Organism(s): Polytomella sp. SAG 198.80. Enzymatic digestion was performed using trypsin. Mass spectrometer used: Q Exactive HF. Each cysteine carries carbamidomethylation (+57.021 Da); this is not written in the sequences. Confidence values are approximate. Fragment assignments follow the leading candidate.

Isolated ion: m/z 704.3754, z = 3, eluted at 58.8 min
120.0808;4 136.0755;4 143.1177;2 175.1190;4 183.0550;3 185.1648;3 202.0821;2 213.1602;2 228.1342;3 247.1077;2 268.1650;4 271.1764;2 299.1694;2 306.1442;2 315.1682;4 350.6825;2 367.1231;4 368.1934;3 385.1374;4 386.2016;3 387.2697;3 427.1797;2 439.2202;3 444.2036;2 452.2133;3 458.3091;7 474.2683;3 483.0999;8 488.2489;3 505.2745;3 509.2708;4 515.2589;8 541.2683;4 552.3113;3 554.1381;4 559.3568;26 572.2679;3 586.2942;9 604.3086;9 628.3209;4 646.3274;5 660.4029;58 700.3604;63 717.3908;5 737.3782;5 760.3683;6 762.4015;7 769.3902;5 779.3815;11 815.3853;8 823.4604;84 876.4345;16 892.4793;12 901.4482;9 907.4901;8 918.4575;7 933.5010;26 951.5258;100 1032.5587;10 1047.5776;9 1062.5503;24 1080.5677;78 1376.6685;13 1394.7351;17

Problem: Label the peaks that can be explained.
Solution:
* 175.12 = y1 +R
* 387.27 = y3 +VL
* 458.31 = y4 +A
* 559.36 = y5 +T
* 660.40 = y6 +T
* 823.46 = y7 +Y
* 951.53 = y8 +Q
* 1080.57 = y9 +E
* 1394.74 = y12 +SNL
* 306.14 = b3 +FGT
* 604.31 = b7
* 717.39 = b8 +I
* 918.46 = b10 +SN
* 271.18 = y2-NH3
* 1062.55 = y9-H2O
* 515.26 = b6-H2O
* 586.29 = b7-H2O
* 901.45 = b10-NH3
* 185.16 = internal-VL-CO
* 202.08 = internal-SN
* 213.16 = internal-VL
* 228.13 = internal-NL
* 299.17 = internal-AGVA
* 315.17 = internal-ISN
* 386.20 = internal-AISN
* 120.08 = imm. F
* 136.08 = imm. Y

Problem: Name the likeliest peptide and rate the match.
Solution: FGTAGVAISNLEQYTTAVLR
Confidence: confident
Other contenders: none found